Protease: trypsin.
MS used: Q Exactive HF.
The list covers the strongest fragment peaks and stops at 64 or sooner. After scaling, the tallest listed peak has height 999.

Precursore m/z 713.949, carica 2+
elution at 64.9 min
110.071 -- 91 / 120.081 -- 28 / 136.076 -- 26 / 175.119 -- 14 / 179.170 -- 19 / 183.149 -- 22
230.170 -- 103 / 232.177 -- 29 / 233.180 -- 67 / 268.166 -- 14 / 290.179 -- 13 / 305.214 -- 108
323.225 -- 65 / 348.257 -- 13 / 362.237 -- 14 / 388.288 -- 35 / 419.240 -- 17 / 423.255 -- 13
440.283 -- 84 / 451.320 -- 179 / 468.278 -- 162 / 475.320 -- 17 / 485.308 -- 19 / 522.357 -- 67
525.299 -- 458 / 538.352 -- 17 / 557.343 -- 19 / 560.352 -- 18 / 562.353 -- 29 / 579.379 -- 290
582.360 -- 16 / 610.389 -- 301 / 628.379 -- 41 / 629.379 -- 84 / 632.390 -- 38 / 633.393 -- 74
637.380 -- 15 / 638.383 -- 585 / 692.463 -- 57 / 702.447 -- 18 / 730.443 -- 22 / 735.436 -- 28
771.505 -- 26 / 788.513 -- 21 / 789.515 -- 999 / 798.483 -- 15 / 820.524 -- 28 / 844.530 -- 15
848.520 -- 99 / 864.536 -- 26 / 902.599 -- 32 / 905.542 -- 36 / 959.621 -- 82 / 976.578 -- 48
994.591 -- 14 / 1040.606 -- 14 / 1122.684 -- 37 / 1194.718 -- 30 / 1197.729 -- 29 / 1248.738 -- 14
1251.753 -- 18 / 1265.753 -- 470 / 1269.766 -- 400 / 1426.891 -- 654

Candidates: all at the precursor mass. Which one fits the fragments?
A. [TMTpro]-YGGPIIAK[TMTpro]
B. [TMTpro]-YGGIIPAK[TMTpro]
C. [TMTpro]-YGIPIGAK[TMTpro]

C, which is [TMTpro]-YGIPIGAK[TMTpro]. Looking at matched b and y ions, we get 8 for A, 8 for B and 14 for C.

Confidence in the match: 0.99
Assignments: imm(Y) 136.08; internal GIP 268.17; whole tag 305.21; a1 440.28; y1 451.32; b1 468.28; y2 522.36; b2 525.30; y3-NH3 562.35; y3 579.38; a3 610.39; b3 638.38; y4 692.46; b4 735.44; y5 789.52; a5 820.52; b5 848.52; y6 902.60; b6 905.54; y7 959.62; b7 976.58; parent 1426.89